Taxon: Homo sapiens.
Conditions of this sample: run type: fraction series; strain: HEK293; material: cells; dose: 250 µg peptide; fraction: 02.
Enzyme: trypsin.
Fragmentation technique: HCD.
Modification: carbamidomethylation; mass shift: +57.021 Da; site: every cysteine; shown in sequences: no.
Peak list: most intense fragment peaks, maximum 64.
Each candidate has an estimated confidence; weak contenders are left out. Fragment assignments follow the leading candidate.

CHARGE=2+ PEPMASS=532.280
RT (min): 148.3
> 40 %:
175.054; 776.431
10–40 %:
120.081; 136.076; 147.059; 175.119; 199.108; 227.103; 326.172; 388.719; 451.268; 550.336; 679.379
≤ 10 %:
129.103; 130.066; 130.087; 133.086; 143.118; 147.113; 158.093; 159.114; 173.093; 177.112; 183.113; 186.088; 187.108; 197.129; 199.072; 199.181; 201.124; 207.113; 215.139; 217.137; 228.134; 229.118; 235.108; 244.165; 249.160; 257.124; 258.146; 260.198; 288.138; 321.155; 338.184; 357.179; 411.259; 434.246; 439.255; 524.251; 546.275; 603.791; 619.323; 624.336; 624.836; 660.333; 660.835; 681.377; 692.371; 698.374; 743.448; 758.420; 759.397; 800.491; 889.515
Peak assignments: 776.43 y6 | 175.05 b1 | 550.34 y4 | 388.72 y6^2 | 679.38 y5 | 147.06 a1 | 227.10 internal PE | 175.12 y1 | 136.08 immonium Y | 451.27 y3 | 326.17 internal PEV | 199.11 internal PE-CO | 889.52 y7 | 338.18 y2 | 201.12 internal EV-CO | 321.16 y2-NH3 | 229.12 internal EV | 439.26 internal LPEV | 158.09 y1-NH3 | 288.14 b2 | 434.25 y3-NH3 | 758.42 y6-H2O
Candidates:
  [+43.0058]-MLPEVLYR (probable)
Molecular formula: C48H78N12O13S
From protein: Leucine-rich repeat-containing protein 40 (LRRC40, Q9H9A6)
Stretches of unproven order: none